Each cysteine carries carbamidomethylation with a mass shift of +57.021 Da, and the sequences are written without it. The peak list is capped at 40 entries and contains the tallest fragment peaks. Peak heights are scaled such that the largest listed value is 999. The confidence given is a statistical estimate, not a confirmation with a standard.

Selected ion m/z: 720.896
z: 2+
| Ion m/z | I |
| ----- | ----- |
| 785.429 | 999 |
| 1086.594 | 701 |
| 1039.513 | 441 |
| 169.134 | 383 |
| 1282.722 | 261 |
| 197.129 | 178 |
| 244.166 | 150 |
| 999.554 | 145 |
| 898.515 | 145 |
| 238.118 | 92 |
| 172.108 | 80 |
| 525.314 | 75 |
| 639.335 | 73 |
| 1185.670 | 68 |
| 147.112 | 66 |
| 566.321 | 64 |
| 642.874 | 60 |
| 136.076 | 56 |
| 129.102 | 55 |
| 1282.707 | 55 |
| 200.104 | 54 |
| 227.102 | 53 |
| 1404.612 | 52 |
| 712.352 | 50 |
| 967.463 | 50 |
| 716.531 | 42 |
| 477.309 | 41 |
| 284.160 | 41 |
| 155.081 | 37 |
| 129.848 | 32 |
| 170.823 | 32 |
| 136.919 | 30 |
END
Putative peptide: GTPVSTLPYHQLK
Probability correct: 99%
Mods: none
Intensity explained: 72%
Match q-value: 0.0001
Protein match: Ceramide phosphoethanolamine synthase (LOC113505072, A0A7E5WRG7)
Position in protein: 215-227
Organism: Trichoplusia ni
Observed mass: 1439.777 Da
Interpreted peaks: [(129.102, "y1-H2O"), (136.076, "Imm-Y"), (147.112, "y1"), (169.134, "int PV-CO"), (197.129, "int PV"), (238.118, "b3-H2O"), (284.160, "int PVS"), (525.314, "y4"), (639.335, "b12-NH3 2+"), (785.429, "y6"), (898.515, "y7"), (999.554, "y8"), (1086.594, "y9"), (1185.670, "y10"), (1282.722, "y11")]

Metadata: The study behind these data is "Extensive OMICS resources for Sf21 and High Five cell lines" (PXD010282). Species in the dataset: Spodoptera frugiperda and Trichoplusia ni. The sample: strain: High Five; material: cells; extract: tryptic peptides, high pH reversed-phase prefractionated; method: MaxQuant Andromeda peak list, HCD FTMS. The digestion used trypsin. Where isotope peaks gave a fragment's charge, it was converted to its singly charged m/z.